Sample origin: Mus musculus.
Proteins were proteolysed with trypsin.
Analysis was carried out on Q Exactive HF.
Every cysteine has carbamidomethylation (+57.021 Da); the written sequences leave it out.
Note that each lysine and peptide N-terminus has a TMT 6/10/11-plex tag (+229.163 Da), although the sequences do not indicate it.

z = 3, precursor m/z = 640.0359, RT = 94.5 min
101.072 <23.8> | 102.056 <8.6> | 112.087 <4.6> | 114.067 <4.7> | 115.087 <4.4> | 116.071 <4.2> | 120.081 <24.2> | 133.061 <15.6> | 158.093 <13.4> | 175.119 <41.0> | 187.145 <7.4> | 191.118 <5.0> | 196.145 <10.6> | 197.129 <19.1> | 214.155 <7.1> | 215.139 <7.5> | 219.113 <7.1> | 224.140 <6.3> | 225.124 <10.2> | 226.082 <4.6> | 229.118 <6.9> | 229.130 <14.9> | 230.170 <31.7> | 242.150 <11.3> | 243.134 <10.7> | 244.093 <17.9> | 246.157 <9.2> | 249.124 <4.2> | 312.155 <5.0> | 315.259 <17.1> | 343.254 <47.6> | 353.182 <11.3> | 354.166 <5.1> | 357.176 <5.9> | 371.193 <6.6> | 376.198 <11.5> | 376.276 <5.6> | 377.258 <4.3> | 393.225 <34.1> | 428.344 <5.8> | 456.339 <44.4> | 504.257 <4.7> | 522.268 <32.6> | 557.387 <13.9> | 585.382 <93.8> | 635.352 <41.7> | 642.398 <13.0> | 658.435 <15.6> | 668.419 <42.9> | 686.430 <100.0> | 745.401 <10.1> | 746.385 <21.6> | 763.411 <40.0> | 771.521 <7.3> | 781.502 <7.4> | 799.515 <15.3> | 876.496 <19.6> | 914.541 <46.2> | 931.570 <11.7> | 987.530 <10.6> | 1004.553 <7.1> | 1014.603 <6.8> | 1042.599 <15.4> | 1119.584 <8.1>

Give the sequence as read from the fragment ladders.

Charge 3+ and m/z 640.0359 put the neutral mass of the precursor at 1917.086 Da.

y ions read from the C-terminal end; the starting point is water plus a proton (19.018):
y1 175.119: +156.101 = R
y2 246.157: +71.038 = A
y3 393.225: +147.068 = F
y4 522.268: +129.043 = E
y5 635.352: +113.084 = L/I
y6 763.411: +128.059 = Q
y7 876.496: +113.085 = L/I
y8 1004.553: +128.057 = Q
y9 1119.584: +115.031 = D
How far from the last y ion to MH+? 798.51 = a gap of unknown composition

For the b series, read from the N-terminus and start from a proton (1.007):
b1 343.254: +342.247 = L/I with the terminal +229.16
b2 456.339: +113.085 = L/I
b3 585.382: +129.043 = E
b4 686.430: +101.048 = T
b5 799.515: +113.085 = L/I
b6 914.541: +115.026 = D
b7 1042.599: +128.058 = Q

It matches LLETIDQLQLEFAR, which is 1917.077 Da by calculation. Telling L from I takes more than these masses.

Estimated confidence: near certain, 99%
Labelled peaks: [(175.119, "y1+"), (246.157, "y2+"), (393.225, "y3+"), (522.268, "y4+"), (635.352, "y5+"), (763.411, "y6+"), (876.496, "y7+"), (1004.553, "y8+"), (1119.584, "y9+"), (343.254, "b1+"), (456.339, "b2+"), (585.382, "b3+"), (686.430, "b4+"), (799.515, "b5+"), (914.541, "b6+"), (1042.599, "b7+"), (158.093, "y1-NH3+"), (229.130, "y2-NH3+"), (376.198, "y3-NH3+"), (504.257, "y4-H2O+"), (745.401, "y6-H2O+"), (746.385, "y6-NH3+"), (987.530, "y8-NH3+"), (668.419, "b4-H2O+"), (781.502, "b5-H2O+"), (315.259, "a1+"), (428.344, "a2+"), (557.387, "a3+"), (658.435, "a4+"), (771.521, "a5+"), (1014.603, "a7+"), (187.145, "internal TI-CO"), (191.118, "internal FA-CO"), (197.129, "internal TI-H2O"), (214.155, "internal QL-CO"), (215.139, "internal TI"), (219.113, "internal FA"), (225.124, "internal LE-H2O"), (229.118, "internal ID"), (242.150, "internal QL"), (243.134, "internal LE"), (244.093, "internal DQ"), (353.182, "internal QLE-H2O"), (357.176, "internal IDQ"), (371.193, "internal QLE"), (101.072, "immonium Q"), (102.056, "immonium E"), (112.087, "immonium R-NH3"), (120.081, "immonium F"), (230.170, "whole tag")]